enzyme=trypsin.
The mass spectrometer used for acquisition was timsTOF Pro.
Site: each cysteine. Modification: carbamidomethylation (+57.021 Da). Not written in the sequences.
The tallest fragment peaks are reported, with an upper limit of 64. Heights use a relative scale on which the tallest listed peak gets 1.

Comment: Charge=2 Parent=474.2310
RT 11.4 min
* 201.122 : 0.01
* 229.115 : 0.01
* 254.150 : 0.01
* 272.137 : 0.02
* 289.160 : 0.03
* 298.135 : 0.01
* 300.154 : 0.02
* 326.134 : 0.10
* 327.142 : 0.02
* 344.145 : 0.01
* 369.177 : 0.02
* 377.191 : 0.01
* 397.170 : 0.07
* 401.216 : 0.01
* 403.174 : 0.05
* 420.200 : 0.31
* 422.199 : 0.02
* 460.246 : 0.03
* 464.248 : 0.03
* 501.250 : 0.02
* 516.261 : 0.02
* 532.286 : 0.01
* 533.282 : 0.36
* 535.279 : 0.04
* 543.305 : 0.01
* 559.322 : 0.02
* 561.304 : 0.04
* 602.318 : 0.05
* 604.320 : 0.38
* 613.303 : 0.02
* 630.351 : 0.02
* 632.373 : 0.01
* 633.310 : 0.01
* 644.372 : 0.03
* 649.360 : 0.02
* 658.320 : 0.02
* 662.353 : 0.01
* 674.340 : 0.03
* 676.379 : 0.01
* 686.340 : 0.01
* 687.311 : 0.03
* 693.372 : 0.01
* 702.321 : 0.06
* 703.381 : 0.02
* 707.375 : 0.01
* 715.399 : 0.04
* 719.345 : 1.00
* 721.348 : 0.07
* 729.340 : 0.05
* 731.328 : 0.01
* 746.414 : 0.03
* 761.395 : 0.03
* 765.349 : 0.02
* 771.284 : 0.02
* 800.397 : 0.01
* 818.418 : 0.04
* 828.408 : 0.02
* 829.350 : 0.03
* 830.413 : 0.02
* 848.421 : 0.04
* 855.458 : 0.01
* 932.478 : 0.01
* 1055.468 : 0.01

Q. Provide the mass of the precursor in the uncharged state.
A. That works out to 946.447 Da: (m/z − 1.00728) × 2.

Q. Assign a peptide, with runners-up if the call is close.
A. EVDAIMNR, confident

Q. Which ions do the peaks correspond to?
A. a2 at 201.122, b2 at 229.115, y2-NH3 at 272.137, y2 at 289.160, int. DAI at 300.154, b3-H2O at 326.134, b3 at 344.145, b4-H2O at 397.170, y3-NH3 at 403.174, y3 at 420.200, y4-NH3 at 516.261, y4 at 533.282, y5 at 604.320, y6-NH3 at 702.321, y6 at 719.345, y7-H2O at 800.397, y7 at 818.418

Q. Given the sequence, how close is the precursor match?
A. Calculated m/z: 474.2344; error: -7.1 ppm.

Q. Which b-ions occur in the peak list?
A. b2 and b3.

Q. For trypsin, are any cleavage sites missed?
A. Zero.

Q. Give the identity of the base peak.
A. mz=719.345; ion=y6; description=the last 6 residues (DAIMNR), charge 1+